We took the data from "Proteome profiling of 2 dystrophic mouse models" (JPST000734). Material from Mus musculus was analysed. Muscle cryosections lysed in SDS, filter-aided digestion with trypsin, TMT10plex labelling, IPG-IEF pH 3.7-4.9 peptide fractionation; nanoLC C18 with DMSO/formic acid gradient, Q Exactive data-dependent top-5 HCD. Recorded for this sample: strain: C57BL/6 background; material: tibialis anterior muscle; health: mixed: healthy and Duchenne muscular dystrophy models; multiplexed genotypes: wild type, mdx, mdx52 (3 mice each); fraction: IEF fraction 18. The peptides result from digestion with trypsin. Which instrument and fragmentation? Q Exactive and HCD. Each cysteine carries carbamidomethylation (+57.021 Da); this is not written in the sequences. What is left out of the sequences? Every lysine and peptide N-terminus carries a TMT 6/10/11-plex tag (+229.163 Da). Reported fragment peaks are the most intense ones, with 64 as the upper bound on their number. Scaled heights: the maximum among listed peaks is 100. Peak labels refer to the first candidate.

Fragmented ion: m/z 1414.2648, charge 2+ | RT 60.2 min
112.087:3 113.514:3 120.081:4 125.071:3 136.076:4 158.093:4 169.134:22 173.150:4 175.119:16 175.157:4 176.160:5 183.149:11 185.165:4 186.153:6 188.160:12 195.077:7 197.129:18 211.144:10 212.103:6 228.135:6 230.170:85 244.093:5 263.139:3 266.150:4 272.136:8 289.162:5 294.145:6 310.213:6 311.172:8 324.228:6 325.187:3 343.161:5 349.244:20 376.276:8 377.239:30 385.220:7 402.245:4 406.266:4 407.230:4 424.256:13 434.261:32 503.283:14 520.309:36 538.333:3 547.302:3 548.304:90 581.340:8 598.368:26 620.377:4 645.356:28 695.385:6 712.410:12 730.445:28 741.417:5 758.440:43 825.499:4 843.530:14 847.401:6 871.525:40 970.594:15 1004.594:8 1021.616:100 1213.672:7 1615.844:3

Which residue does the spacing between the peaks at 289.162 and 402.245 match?
A gap of 113.083 fits leucine or isoleucine (L/I), residue mass 113.084.

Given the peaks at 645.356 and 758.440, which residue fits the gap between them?
Gap: 113.084 | Match: leucine or isoleucine (L/I) | Residue mass: 113.084

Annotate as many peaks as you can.
y1: 175.119
y2: 289.162
y3: 402.245
y5: 598.368
y6: 712.410
y7: 825.499
y9: 1021.616
b1: 377.239
b2: 434.261
b3: 548.304
b4: 645.356
b5: 758.440
b6: 871.525
b7: 970.594
b9: 1213.672
y1-NH3: 158.093
y2-NH3: 272.136
y3-NH3: 385.220
y5-NH3: 581.340
y6-NH3: 695.385
y9-NH3: 1004.594
b5-NH3: 741.417
a1: 349.244
a2: 406.266
a3: 520.309
a5: 730.445
a6: 843.530
internal PV-CO: 169.134
internal PL-CO: 183.149
internal PV: 197.129
internal PL: 211.144
internal NP: 212.103
internal VQ: 228.135
internal QD: 244.093
internal PVL: 310.213
internal NPV: 311.172
internal PLL: 324.228
internal NPL: 325.187
internal VQD: 343.161
internal PVLN: 424.256
internal PVLNPV: 620.377
immonium R-NH3: 112.087
immonium F: 120.081
immonium Y: 136.076
intact tag: 230.170

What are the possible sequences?
FGNPLLVQDVESYDPVLNPVLNR
Confidence: 99%

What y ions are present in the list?
y1, y2, y3, y5, y6, y7 and y9.